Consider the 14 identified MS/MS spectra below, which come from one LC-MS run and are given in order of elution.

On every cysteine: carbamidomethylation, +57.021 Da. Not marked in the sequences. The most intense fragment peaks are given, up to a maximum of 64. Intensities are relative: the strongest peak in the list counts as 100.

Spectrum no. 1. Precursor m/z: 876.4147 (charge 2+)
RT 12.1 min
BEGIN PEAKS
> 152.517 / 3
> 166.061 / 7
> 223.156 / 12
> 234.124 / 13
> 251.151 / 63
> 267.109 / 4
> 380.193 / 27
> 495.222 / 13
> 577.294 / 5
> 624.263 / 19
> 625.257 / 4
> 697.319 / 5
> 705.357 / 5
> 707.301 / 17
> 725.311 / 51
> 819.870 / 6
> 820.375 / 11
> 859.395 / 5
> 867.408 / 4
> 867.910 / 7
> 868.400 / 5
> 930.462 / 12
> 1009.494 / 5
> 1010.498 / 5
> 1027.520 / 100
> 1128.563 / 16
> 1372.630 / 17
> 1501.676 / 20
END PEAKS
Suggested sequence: LHEDETPPQQSQQSK [confident, 99%]
Precursor error: +1.5 ppm | Intensity explained: 92%
Peaks accounted for: a2 = 223.16; b2 = 251.15; int. HE = 267.11; b3 = 380.19; b4 = 495.22; y5 = 577.29; b5 = 624.26; a6 = 697.32; y6 = 705.36; b6-H2O = 707.30; b6 = 725.31; y14++ = 819.87; y14++ isotope = 820.38; parent-H2O++ = 867.41; parent-NH3++ = 867.91; y8 = 930.46; y9-H2O = 1009.49; y9-NH3 = 1010.50; y9 = 1027.52; y10 = 1128.56; y12 = 1372.63; y13 = 1501.68

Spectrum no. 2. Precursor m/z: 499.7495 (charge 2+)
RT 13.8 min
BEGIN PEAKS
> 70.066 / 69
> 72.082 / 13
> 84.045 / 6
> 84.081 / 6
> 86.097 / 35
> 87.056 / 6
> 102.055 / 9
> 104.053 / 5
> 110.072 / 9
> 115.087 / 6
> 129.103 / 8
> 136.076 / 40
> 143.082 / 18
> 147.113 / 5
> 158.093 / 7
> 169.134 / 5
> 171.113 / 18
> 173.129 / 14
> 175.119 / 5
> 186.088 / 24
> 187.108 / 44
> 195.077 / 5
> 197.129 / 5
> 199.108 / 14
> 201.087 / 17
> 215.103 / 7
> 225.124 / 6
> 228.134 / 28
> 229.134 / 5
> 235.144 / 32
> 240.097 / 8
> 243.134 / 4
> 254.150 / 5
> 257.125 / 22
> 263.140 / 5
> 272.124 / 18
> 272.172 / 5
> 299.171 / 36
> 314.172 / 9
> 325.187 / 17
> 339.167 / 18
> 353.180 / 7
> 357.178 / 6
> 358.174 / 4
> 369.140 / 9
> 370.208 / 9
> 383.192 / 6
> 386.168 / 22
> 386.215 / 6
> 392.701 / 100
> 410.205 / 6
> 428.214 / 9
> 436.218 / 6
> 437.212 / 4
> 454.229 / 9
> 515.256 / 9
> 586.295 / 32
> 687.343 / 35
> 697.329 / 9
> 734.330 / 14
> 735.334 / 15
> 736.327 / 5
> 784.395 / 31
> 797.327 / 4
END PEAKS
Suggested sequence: DVPTAENPR [confident, 99%]
Precursor error: +1.6 ppm | Intensity explained: 39%
Peaks accounted for: imm. P = 70.07; imm. V = 72.08; imm. E-H2O = 84.05; imm. N = 87.06; imm. E = 102.06; y1-NH3 = 158.09; y1 = 175.12; a2 = 187.11; b2 = 215.10; y2 = 272.17; y3 = 386.22; y7++ = 392.70; y4 = 515.26; y5 = 586.30; y6 = 687.34; y7 = 784.40

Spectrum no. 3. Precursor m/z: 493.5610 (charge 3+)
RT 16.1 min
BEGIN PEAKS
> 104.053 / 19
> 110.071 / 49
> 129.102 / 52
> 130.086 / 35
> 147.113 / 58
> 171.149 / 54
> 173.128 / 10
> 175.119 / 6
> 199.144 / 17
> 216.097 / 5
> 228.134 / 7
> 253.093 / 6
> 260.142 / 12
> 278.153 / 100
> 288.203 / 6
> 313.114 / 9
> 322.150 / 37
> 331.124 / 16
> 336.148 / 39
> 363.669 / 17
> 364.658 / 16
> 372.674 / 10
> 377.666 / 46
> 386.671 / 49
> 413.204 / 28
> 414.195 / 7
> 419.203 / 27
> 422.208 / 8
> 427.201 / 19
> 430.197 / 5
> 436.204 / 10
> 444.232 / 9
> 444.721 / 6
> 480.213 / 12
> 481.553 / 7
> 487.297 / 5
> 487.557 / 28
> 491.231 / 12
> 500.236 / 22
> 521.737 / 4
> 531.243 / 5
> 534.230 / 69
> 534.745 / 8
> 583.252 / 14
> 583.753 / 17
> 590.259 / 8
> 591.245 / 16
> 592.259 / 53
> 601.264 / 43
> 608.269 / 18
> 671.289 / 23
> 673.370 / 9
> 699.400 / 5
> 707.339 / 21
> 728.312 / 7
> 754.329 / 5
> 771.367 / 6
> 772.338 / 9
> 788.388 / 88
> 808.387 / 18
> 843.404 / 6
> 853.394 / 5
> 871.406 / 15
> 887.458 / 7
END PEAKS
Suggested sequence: RFDDHTVQSDMK [confident, 99%]
Precursor error: -0.5 ppm | Intensity explained: 70%
Peaks accounted for: imm. M = 104.05; imm. H = 110.07; y1-H2O = 129.10; y1-NH3 = 130.09; y1 = 147.11; int. QS = 216.10; int. VQ = 228.13; int. DH = 253.09; y2-H2O = 260.14; y2 = 278.15; int. QSD-H2O = 313.11; int. QSD = 331.12; b5++ = 336.15; b6-H2O++ = 377.67; b6++ = 386.67; b3 = 419.20; b7-H2O++ = 427.20; b7++ = 436.20; y4 = 480.21; parent-H2O+++ = 487.56; b8-H2O++ = 491.23; b8++ = 500.24; y9-H2O++ = 521.74; b4 = 534.23; b9-H2O++ = 534.75; y5-H2O = 590.26; y5-NH3 = 591.25; b10-H2O++ = 592.26; b10++ = 601.26; y5 = 608.27; b5 = 671.29; y6 = 707.34; b6-H2O = 754.33; b6 = 772.34; y7 = 808.39; a7 = 843.40; b7-H2O = 853.39; b7 = 871.41

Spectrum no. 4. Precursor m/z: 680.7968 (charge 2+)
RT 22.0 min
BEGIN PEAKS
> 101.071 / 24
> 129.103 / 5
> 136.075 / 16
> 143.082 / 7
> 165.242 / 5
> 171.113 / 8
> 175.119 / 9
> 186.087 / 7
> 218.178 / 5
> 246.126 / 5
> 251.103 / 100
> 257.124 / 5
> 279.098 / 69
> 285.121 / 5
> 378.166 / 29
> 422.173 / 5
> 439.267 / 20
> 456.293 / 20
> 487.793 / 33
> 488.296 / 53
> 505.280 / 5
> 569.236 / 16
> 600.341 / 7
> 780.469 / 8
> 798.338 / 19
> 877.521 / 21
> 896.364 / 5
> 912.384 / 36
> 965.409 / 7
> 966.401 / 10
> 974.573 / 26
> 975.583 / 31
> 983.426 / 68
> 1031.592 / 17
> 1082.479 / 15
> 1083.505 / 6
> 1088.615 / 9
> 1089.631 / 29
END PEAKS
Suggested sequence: DYVANTQFCDK [confident, 99%]
Precursor error: +1.9 ppm | Intensity explained: 57%
Peaks accounted for: imm. Q = 101.07; y1-H2O = 129.10; imm. Y = 136.08; int. VA = 171.11; int. AN = 186.09; a2 = 251.10; b2 = 279.10; b3 = 378.17; y3 = 422.17; y4 = 569.24; y6 = 798.34; y7 = 912.38; y8-H2O = 965.41; y8-NH3 = 966.40; y8 = 983.43; y9 = 1082.48
Looks chimeric with: AAQGGPPPVQPLAR/2 at m/z 679.88, with b2 = 143.08; y1 = 175.12; y4 = 456.29; y7 = 780.47; y8 = 877.52; y9 = 974.57; y10 = 1031.59; y11 = 1088.62

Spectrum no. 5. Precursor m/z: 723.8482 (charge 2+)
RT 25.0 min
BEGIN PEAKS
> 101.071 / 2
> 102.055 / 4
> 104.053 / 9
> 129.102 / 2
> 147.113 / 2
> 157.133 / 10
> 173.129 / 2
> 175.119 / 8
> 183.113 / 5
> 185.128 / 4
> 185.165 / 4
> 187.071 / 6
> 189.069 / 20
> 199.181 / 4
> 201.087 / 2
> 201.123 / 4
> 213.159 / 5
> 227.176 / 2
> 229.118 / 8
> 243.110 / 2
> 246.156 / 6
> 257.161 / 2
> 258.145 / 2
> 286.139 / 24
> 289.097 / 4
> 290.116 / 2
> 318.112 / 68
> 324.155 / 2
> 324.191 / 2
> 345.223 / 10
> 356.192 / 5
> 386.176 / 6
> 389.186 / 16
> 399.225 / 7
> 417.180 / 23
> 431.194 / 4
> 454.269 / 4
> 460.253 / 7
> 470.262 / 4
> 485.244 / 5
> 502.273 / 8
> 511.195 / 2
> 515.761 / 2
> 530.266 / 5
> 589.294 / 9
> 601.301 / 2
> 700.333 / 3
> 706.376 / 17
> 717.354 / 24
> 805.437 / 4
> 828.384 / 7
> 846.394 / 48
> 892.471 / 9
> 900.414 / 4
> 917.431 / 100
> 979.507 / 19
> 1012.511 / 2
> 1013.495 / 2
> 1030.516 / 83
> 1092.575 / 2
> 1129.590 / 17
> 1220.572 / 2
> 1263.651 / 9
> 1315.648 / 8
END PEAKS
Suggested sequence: MGEVLAEQEDVAR [confident, 99%]
Precursor error: -0.1 ppm | Intensity explained: 80%
Peaks accounted for: imm. Q = 101.07; imm. E = 102.06; imm. M = 104.05; int. LA-CO = 157.13; y1 = 175.12; int. LA = 185.13; int. VL-CO = 185.17; int. GE = 187.07; b2 = 189.07; int. AE = 201.09; int. EV-CO = 201.12; int. VL = 213.16; int. EV = 229.12; y2 = 246.16; int. GEV = 286.14; a3 = 290.12; b3 = 318.11; y3 = 345.22; a4 = 389.19; int. GEVL = 399.23; b4 = 417.18; y4 = 460.25; y9++ = 515.76; b5 = 530.27; y5 = 589.29; b6 = 601.30; y6 = 717.35; y7-H2O = 828.38; y7 = 846.39; y8 = 917.43; y9-H2O = 1012.51; y9-NH3 = 1013.50; y9 = 1030.52; y10 = 1129.59; y12 = 1315.65

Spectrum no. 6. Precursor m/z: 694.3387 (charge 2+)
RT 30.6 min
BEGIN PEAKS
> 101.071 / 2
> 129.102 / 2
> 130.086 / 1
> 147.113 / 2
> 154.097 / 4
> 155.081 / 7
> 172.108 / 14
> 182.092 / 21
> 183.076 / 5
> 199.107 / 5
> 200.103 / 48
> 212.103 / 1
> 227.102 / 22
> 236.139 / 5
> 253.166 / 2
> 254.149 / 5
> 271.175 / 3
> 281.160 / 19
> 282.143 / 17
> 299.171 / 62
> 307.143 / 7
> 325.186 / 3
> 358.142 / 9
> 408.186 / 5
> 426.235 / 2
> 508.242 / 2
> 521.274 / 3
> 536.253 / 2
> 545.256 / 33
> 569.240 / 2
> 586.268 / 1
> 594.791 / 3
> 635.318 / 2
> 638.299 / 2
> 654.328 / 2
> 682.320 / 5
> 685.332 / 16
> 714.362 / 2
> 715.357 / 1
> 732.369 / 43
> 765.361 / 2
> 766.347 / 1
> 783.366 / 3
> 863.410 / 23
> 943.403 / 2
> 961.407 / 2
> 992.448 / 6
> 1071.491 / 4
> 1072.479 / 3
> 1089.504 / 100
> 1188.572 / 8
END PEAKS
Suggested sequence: QAVPEMPNLTCK [confident, 99%]
Precursor error: -0.5 ppm | Intensity explained: 93%
Peaks accounted for: a1 = 101.07; y1-H2O = 129.10; y1-NH3 = 130.09; y1 = 147.11; a2 = 172.11; b2-H2O = 182.09; b2-NH3 = 183.08; int. PE-CO = 199.11; b2 = 200.10; int. PN = 212.10; int. PE = 227.10; a3 = 271.18; b3-H2O = 281.16; b3-NH3 = 282.14; b3 = 299.17; y2 = 307.14; int. PNL = 325.19; int. PEM = 358.14; y3 = 408.19; int. PNLT = 426.24; b5-NH3 = 508.24; y4 = 521.27; y9-H2O++ = 536.25; y9++ = 545.26; int. PEMPN = 569.24; int. PNLTC = 586.27; y10++ = 594.79; y5 = 635.32; b6-H2O = 638.30; int. PEMPNL = 682.32; parent-H2O++ = 685.33; y6-H2O = 714.36; y6 = 732.37; y7 = 863.41; y8 = 992.45; y9-H2O = 1071.49; y9-NH3 = 1072.48; y9 = 1089.50; y10 = 1188.57

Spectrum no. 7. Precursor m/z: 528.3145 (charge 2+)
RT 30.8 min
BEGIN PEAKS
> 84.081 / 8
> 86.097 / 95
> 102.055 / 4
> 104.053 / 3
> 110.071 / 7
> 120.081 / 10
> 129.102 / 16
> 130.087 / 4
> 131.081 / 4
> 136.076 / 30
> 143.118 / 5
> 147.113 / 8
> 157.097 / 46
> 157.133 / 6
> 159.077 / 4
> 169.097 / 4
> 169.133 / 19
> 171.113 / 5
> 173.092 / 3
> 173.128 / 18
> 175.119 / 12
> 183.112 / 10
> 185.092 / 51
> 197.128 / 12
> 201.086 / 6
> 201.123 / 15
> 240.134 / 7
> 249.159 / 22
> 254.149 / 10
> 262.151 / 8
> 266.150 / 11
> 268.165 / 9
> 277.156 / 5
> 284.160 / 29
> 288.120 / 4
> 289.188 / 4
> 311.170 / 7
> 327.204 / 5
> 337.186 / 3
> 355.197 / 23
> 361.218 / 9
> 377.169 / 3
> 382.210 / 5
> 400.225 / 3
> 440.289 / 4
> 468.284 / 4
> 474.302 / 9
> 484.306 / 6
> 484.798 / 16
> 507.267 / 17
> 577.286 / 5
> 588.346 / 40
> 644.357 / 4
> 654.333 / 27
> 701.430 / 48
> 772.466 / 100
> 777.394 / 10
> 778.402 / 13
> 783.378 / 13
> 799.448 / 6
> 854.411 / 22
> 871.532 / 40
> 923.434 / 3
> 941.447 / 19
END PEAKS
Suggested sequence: SPVALNLVSR [confident, 99%]
Precursor error: +0.9 ppm | Intensity explained: 62%
Peaks accounted for: imm. L/I = 86.10; int. VA-CO = 143.12; a2 = 157.10; int. PV-CO = 169.13; int. VA = 171.11; y1 = 175.12; b2 = 185.09; int. PV = 197.13; y2 = 262.15; b3-H2O = 266.15; int. PVA = 268.17; b3 = 284.16; a4 = 327.20; b4-H2O = 337.19; b4 = 355.20; y3 = 361.22; a5 = 440.29; b5 = 468.28; y4 = 474.30; y9++ = 484.80; y5 = 588.35; y6 = 701.43; y7 = 772.47; y8 = 871.53
Looks chimeric with: LSAEFGQFR/2 at m/z 527.77, with b2 = 201.12; y4 = 507.27; y5 = 654.33; y6 = 783.38; y7 = 854.41; y8 = 941.45

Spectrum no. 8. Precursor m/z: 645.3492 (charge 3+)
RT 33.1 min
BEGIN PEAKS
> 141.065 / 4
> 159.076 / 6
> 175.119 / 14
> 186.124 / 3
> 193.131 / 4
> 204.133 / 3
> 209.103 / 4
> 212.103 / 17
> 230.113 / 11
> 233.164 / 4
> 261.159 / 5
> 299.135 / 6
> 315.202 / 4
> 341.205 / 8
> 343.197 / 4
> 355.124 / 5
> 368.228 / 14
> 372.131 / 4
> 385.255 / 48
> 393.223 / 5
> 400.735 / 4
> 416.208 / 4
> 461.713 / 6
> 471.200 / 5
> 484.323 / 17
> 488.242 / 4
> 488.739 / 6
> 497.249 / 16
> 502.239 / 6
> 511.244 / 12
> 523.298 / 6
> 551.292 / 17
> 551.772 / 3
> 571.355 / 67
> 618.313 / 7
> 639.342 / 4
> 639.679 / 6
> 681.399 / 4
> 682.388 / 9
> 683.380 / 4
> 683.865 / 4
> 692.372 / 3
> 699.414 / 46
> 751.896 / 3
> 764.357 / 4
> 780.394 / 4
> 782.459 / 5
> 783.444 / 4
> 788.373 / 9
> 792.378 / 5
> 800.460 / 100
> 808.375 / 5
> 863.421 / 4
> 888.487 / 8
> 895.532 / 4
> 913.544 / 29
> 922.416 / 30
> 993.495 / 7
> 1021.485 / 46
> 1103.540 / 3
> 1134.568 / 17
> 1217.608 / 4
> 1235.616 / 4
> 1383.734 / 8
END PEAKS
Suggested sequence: GTALAHPCNVLTQSVPIR [confident, 99%]
Precursor error: +2.8 ppm | Intensity explained: 86%
Peaks accounted for: b2-H2O = 141.07; b2 = 159.08; y1 = 175.12; y3++ = 193.13; int. AH = 209.10; b3-H2O = 212.10; b3 = 230.11; a4 = 315.20; y6-H2O++ = 341.21; b4 = 343.20; y3-NH3 = 368.23; int. PCN = 372.13; y3 = 385.26; int. ALAH = 393.22; y7++ = 400.74; b9++ = 461.71; int. PCNV = 471.20; y4 = 484.32; b10-H2O++ = 502.24; b10++ = 511.24; a6 = 523.30; b6 = 551.29; y5 = 571.36; b12++ = 618.31; parent-H2O+++ = 639.34; parent-H2O+++ isotope = 639.68; y6-H2O = 681.40; y6-NH3 = 682.39; y12-NH3++ = 683.87; y12++ = 692.37; y6 = 699.41; y13-H2O++ = 751.90; y7 = 800.46; b8 = 808.38; y16++ = 888.49; y8-H2O = 895.53; y8 = 913.54; b9 = 922.42; a10 = 993.50; b10 = 1021.49; b11 = 1134.57; b12-H2O = 1217.61; b12 = 1235.62; y12 = 1383.73

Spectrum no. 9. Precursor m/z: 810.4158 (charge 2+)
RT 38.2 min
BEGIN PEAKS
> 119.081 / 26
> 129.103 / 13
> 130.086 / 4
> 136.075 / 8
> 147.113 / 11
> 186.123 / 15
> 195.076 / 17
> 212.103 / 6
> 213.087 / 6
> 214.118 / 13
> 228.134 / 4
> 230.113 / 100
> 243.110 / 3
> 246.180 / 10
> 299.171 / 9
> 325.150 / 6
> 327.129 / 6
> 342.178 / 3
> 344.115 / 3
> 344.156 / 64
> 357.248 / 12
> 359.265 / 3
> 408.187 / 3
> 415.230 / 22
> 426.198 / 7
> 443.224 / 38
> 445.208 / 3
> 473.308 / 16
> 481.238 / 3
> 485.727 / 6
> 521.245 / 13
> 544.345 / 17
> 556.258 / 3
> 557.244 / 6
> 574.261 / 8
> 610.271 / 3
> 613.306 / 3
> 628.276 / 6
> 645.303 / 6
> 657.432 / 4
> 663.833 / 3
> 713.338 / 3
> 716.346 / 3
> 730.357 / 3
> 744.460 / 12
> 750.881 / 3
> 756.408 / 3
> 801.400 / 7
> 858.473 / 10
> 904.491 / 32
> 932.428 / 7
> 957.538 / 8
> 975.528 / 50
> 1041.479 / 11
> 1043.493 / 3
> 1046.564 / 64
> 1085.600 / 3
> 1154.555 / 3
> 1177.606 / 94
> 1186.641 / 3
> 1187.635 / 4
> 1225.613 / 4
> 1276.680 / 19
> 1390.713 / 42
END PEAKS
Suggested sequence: TQNVMAACSIANIVK [confident, 99%]
Precursor error: -0.0 ppm | Intensity explained: 80%
Peaks accounted for: y1-H2O = 129.10; y1-NH3 = 130.09; y1 = 147.11; int. NV-CO = 186.12; b2-H2O = 212.10; b2-NH3 = 213.09; int. NV = 214.12; int. NI = 228.13; b2 = 230.11; int. QN = 243.11; y2 = 246.18; int. IAN = 299.17; b3-NH3 = 327.13; int. QNV = 342.18; b3 = 344.16; y3 = 359.27; a4 = 415.23; b4-NH3 = 426.20; b4 = 443.22; y4 = 473.31; y5 = 544.35; b5-H2O = 556.26; b5-NH3 = 557.24; b5 = 574.26; b6-NH3 = 628.28; b6 = 645.30; y6 = 657.43; y7 = 744.46; y14-H2O++ = 750.88; y8 = 904.49; y9 = 975.53; y10 = 1046.56; y11 = 1177.61; y12 = 1276.68; y13 = 1390.71

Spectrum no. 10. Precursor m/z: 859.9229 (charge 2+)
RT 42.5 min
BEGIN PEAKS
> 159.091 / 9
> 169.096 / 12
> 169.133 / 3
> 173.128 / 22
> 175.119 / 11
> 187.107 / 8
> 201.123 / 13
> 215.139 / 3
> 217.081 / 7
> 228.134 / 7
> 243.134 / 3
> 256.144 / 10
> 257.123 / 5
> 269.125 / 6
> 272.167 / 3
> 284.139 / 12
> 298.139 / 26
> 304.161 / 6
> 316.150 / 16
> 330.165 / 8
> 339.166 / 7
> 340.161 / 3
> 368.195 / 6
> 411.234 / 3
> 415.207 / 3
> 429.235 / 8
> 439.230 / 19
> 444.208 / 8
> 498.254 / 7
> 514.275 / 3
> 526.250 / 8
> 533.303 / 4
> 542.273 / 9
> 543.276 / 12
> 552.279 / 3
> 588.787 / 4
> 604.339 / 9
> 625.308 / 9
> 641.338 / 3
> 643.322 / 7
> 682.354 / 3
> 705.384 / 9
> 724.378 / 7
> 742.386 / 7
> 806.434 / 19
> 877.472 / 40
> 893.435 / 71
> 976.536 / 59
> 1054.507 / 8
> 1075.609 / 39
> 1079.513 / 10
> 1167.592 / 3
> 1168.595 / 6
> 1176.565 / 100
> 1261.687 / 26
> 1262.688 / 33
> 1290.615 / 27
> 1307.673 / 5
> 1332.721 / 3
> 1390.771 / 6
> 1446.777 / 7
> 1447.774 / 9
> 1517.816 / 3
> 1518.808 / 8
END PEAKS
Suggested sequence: VSELNPWPSYIEER [confident, 99%]
Precursor error: +0.1 ppm | Intensity explained: 41%
Peaks accounted for: imm. W = 159.09; b2-H2O = 169.10; y1 = 175.12; b2 = 187.11; b3-H2O = 298.14; y2 = 304.16; b3 = 316.15; int. SEL = 330.17; b4 = 429.24; int. SELN = 444.21; b5-NH3 = 526.25; b5 = 543.28; y9++ = 588.79; y7 = 893.44; y8 = 1079.51; y9 = 1176.57; y10 = 1290.62
Looks chimeric with: TVAGGAWVVATTAATSVR/2 at m/z 859.47, with b2 = 201.12; y5 = 533.30; y6 = 604.34; b7 = 643.32; y7 = 705.38; b8 = 742.39; y8 = 806.43; y9 = 877.47; y10 = 976.54; y11 = 1075.61; y12 = 1261.69; y13 = 1332.72; y15 = 1446.78

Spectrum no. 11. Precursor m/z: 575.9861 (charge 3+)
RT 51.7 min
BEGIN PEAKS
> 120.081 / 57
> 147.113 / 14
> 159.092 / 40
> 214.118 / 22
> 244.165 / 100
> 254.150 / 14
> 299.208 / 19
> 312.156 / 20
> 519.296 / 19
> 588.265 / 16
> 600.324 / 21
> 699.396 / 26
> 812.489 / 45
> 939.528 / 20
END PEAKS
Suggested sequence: VGGIPVDFELVQIDPK [fairly confident, 90%]
Precursor error: +0.9 ppm | Intensity explained: 74%
Peaks accounted for: imm. F = 120.08; y1 = 147.11; b3 = 214.12; y2 = 244.17; int. PVD = 312.16; int. PVDFE = 588.27; y5 = 600.32; y6 = 699.40; y7 = 812.49

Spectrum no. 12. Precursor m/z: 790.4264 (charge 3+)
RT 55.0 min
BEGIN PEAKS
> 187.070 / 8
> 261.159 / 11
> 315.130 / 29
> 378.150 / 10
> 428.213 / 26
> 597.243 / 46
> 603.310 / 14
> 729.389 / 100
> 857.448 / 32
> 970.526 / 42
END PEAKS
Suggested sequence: GEQIITELDLSSIIQPVQTER [fairly confident, 90%]
Precursor error: +3.7 ppm | Intensity explained: 74%
Peaks accounted for: b2 = 187.07; b3 = 315.13; b4 = 428.21; y6 = 729.39; y7 = 857.45; y8 = 970.53

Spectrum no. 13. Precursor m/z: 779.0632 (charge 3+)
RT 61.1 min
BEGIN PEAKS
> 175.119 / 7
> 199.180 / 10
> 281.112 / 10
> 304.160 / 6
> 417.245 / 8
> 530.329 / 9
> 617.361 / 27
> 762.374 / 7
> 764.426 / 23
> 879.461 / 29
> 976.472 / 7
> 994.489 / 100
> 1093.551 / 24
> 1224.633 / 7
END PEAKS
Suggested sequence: LIGPLQAGEDFTVDDFSLLER [fairly confident, 90%]
Precursor error: -2.8 ppm | Intensity explained: 94%
Peaks accounted for: y1 = 175.12; a2 = 199.18; y2 = 304.16; y3 = 417.25; y4 = 530.33; y5 = 617.36; y6 = 764.43; y7 = 879.46; y8-H2O = 976.47; y8 = 994.49; y9 = 1093.55; b12-H2O = 1224.63

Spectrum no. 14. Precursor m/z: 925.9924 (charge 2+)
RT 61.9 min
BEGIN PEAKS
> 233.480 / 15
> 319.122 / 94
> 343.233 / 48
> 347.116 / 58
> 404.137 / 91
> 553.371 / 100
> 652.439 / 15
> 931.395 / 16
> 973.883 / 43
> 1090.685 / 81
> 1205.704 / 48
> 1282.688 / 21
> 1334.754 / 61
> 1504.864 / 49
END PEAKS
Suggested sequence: CWGLEDPLDIVPLPVK [confident, 99%]
Precursor error: +2.9 ppm | Intensity explained: 87%
Peaks accounted for: a2 = 319.12; y3 = 343.23; b2 = 347.12; b3 = 404.14; y5 = 553.37; y6 = 652.44; y10 = 1090.69; y11 = 1205.70; y12 = 1334.75; y14 = 1504.86

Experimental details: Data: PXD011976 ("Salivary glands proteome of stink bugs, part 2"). The sample was prepared from Nezara viridula. The sample: material: salivary glands; sex and stage: mature female; extract: soluble protein extract, trypsin digest. enzyme=trypsin. Instrument = Q Exactive Plus.